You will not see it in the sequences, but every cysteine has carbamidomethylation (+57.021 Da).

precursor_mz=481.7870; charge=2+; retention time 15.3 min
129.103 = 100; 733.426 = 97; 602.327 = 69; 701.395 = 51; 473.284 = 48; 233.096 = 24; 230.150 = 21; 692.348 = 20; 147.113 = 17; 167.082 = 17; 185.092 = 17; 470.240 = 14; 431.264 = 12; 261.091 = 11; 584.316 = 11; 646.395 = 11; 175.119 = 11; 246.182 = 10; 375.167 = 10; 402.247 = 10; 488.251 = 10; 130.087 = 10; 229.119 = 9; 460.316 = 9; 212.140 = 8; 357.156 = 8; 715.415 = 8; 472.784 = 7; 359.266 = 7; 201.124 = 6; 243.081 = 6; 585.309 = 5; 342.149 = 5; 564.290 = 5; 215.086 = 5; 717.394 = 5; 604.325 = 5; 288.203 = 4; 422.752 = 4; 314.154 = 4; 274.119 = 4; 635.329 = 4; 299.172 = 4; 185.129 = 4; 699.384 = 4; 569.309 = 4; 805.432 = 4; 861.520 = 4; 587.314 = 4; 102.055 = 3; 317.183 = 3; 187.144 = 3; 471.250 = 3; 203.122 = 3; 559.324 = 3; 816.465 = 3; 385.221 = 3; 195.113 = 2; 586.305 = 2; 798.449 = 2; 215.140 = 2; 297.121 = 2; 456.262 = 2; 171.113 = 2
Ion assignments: 147.113 is y1 +K; 246.182 is y2 +V; 359.266 is y3 +L; 460.316 is y4 +T; 646.395 is y5 +W; 733.426 is y6 +S; 861.520 is y7 +K; 431.264 is y7 2+; 230.150 is b2 +TK; 317.183 is b3 +S; 717.394 is b6 +WTL; 816.465 is b7 +V; 129.103 is y1-H2O; 130.087 is y1-NH3; 715.415 is y6-H2O; 422.752 is y7-NH3 2+; 212.140 is b2-H2O; 299.172 is b3-H2O; 586.305 is b5-H2O; 699.384 is b6-H2O; 798.449 is b7-H2O; 472.784 is precursor-H2O 2+; 357.156 is int(SWT-H2O); 375.167 is int(SWT); 488.251 is int(SWTL)
Potential peptides:
  TKSWTLVK	confident, 99%
PTMs: none; Matched intensity: 48%; Bond coverage: 7 of 7; Source protein: Small ribosomal subunit protein uS17 (rpsQ, Q9KNZ3); Protein positions: 70-77; Observed mass: 961.559 Da
Another precursor seems to contribute: EMVEANLR, 2+, precursor 481.24. Ions: 175.119 is y1; 261.091 is b2; 288.203 is y2; 402.247 is y3; 473.284 is y4; 602.327 is y5; 701.395 is y6

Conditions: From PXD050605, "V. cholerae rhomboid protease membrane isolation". The biological source of the sample is Vibrio cholerae O1 biovar El Tor str. N16961. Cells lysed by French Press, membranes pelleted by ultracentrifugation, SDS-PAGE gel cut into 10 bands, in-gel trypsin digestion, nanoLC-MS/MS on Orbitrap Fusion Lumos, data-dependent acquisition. Digested with trypsin. Instrument = Orbitrap Fusion Lumos.